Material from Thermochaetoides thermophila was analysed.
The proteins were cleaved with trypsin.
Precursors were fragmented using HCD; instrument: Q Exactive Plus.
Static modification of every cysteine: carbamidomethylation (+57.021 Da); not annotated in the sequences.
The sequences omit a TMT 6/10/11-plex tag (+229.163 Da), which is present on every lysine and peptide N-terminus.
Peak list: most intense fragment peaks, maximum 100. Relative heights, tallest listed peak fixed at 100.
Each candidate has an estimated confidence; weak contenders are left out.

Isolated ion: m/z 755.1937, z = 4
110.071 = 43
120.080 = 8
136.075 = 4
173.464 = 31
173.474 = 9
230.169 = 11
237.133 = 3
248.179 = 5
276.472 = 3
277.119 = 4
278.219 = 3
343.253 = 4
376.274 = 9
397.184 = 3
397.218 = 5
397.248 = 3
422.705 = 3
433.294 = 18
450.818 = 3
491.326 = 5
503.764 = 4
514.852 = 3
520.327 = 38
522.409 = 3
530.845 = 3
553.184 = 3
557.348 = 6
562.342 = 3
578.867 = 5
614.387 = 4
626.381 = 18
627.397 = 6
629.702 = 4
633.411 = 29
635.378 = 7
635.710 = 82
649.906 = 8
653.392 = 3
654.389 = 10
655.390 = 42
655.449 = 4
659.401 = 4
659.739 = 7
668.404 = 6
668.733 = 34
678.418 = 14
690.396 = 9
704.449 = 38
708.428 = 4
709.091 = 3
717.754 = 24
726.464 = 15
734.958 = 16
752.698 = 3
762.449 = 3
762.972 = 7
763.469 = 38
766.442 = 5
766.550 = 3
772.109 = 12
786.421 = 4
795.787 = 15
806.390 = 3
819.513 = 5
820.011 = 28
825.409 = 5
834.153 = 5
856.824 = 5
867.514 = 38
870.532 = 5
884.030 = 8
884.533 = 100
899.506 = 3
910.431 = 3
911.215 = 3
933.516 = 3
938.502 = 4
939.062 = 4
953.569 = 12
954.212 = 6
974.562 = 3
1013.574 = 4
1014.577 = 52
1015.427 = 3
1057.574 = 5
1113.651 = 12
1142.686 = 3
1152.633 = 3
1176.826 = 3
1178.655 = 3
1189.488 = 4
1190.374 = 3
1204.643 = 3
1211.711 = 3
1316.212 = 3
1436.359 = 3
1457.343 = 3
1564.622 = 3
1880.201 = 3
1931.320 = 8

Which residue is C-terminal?
The residue is lysine (K).

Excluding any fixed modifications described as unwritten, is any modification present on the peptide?
Modifications to report: none.

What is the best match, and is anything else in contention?
LVDKLEAAGIGLEHVFYALSGK
Probability correct: 0.99

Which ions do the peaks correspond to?
110.071 -> immonium H | 120.080 -> immonium F | 136.075 -> immonium Y | 230.169 -> tag ion | 237.133 -> int HV | 343.253 -> b1 | 376.274 -> y1 | 433.294 -> y2 | 520.327 -> y3 | 557.348 -> b3 | 578.867 -> b6²⁺ | 614.387 -> b7²⁺ | 633.411 -> y4 | 635.710 -> b14³⁺ | 649.906 -> b8²⁺ | 668.733 -> b15³⁺ | 678.418 -> b9²⁺ | 704.449 -> y5 | 717.754 -> b16³⁺ | 734.958 -> b10²⁺ | 763.469 -> b11²⁺ | 772.109 -> b17³⁺ | 795.787 -> b18³⁺ | 820.011 -> b12²⁺ | 867.514 -> y6 | 884.533 -> b13²⁺ | 1014.577 -> y7 | 1113.651 -> y8